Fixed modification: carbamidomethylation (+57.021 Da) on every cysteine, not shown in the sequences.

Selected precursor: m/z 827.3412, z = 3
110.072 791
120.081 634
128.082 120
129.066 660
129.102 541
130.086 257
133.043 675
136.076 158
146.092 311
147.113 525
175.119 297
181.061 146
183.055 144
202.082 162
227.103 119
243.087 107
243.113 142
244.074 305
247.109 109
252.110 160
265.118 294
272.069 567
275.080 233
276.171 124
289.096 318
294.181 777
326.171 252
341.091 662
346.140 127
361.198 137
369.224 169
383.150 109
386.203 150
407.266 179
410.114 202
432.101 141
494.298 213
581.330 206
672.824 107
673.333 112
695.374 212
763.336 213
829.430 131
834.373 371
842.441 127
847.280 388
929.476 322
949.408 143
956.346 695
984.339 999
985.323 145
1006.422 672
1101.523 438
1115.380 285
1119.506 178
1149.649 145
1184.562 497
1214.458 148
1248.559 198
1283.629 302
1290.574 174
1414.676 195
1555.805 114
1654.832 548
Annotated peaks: y1 (147.113) | y2 (294.181) | y3 (407.266) | y4 (494.298) | y5 (581.330) | y6 (695.374) | y7 (842.441) | y8 (929.476) | y10 (1101.523) | y11 (1248.559) | b2 (289.096) | y1-H2O (129.102) | y1-NH3 (130.086) | y2-H2O (276.171) | y11-CH4SO (1184.562) | y12-CH4SO (1283.629) | y13-CH4SO (1414.676) | b2-NH3 (272.069) | b3-NH3 (432.101) | b8-H2O (847.280) | b9-H2O (984.339) | b9-NH3 (985.323) | b10-H2O (1115.380) | b11-H2O (1214.458) | int(NS) (202.082) | int(GGH) (252.110) | int(CN) (275.080) | int(GGHM) (383.150) | imm. H (110.072) | imm. F (120.081) | imm. C(cam) (133.043)
Plausible peptides:
  QCCNSTGGHMVM(+15.99)GDSFNSSLFK [0.99]
PTMs: oxidation on M12 | Theoretical neutral mass: 2479.0025 Da | Precursor mass error: -0.3 ppm | Bonds covered: 11 of 21 | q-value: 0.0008 | Measured neutral mass: 2479.002 Da | Stretches of unproven order: Q1-C2, C3-V11, G13-D14

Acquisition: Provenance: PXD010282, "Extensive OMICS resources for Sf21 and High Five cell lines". The study covers Spodoptera frugiperda and Trichoplusia ni. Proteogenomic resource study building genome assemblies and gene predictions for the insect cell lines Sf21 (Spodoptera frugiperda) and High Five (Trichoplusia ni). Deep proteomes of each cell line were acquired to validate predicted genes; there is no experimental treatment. Sample details: strain: Sf21; material: cells; extract: tryptic peptides, high pH reversed-phase prefractionated; method: MaxQuant Andromeda peak list, HCD FTMS. Digest: trypsin. Note that fragments of known charge are reported as if singly charged.